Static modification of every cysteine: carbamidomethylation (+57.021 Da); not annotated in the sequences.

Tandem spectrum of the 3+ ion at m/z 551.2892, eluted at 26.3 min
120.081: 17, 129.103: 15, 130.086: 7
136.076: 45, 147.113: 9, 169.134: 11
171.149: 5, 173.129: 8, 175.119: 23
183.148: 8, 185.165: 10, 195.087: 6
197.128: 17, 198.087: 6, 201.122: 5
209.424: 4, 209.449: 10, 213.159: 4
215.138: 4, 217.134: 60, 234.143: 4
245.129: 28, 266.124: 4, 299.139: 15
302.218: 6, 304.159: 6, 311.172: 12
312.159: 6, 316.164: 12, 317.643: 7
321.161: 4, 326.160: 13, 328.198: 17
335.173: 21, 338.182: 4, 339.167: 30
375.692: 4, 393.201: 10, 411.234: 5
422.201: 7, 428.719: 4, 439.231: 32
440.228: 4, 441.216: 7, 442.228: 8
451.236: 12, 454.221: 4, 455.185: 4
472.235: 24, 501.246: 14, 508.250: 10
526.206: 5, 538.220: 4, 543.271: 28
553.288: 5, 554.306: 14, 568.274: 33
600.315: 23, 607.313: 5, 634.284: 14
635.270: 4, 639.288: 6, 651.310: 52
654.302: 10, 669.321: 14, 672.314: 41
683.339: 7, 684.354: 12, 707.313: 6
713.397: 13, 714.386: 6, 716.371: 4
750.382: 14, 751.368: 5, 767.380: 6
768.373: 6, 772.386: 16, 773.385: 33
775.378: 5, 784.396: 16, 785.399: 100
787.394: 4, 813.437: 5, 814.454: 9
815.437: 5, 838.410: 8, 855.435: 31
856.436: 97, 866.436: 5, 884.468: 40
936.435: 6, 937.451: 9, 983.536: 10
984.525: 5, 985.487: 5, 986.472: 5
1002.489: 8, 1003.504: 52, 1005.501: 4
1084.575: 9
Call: [+26.0157]-LGNQETVVLEAHGMK [very likely, 85%]
Calculated mass: 1650.8399 Da | Precursor error: +3.5 ppm | Matched intensity: 38% | Bonds covered: 12 of 14 | Order taken from the database: L1-G2, G13-M14
Peak assignments: 129.103 = y1-H2O+ | 130.086 = y1-NH3+ | 147.113 = y1+ | 169.134 = a2+ | 197.128 = b2+ | 266.124 = internal-AHG | 311.172 = b3+ | 335.173 = y3+ | 393.201 = y7++ | 411.234 = a4+ | 422.201 = b4-NH3+ | 439.231 = b4+ | 454.221 = y4-H2O+ | 472.235 = y4+ | 543.271 = y5+ | 568.274 = b5+ | 607.313 = y11++ | 651.310 = b6-H2O+ | 654.302 = y6-H2O+ | 669.321 = b6+ | 672.314 = y6+ | 750.382 = b7-H2O+ | 751.368 = b7-NH3+ | 768.373 = y7-NH3+ | 785.399 = y7+ | 884.468 = y8+ | 983.536 = y9+ | 1084.575 = y10+

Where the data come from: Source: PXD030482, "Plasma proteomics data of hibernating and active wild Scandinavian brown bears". This sample is of Ursus arctos arctos origin. Recorded for this sample: material: blood plasma (EDTA); extract: 50K MWCO filter permeate. The sample was digested using trypsin. The instrument was Q Exactive HF, and the fragmentation method was HCD.